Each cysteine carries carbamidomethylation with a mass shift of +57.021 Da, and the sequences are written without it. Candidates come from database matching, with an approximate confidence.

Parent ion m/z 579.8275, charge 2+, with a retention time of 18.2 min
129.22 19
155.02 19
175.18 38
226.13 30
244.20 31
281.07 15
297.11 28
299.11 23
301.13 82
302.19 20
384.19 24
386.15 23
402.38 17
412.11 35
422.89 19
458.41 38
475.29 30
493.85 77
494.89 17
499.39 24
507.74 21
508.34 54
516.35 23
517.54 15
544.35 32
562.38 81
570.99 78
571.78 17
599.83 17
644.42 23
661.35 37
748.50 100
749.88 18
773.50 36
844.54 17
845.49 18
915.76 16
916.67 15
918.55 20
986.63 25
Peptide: ATAAAEKIVER
Probability correct: 0.99
Monoisotopic mass: 1157.6404 Da
Error: +0.0 ppm
Cleavages seen: 8 of 10
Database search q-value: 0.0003
Order not shown by the fragments: I8-E10
Explained peaks:
155.02,b2-H2O
175.18,y1
226.13,b3-H2O
244.20,b3
297.11,b4-H2O
386.15,b5
422.89,y7++
458.41,y8++
493.85,y9++
499.39,y4-NH3
516.35,y4
544.35,y10++
570.99,parent-H2O++
644.42,y5
773.50,y6
844.54,y7
986.63,y9

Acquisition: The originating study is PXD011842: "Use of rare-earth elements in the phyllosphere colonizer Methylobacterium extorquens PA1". The sample derives from Methylorubrum extorquens PA1. Digestion of the proteins employed trypsin. Mass spectrometer Orbitrap Fusion, fragmentation HCD. MS2 resolution: low (0.5 m/z tolerance).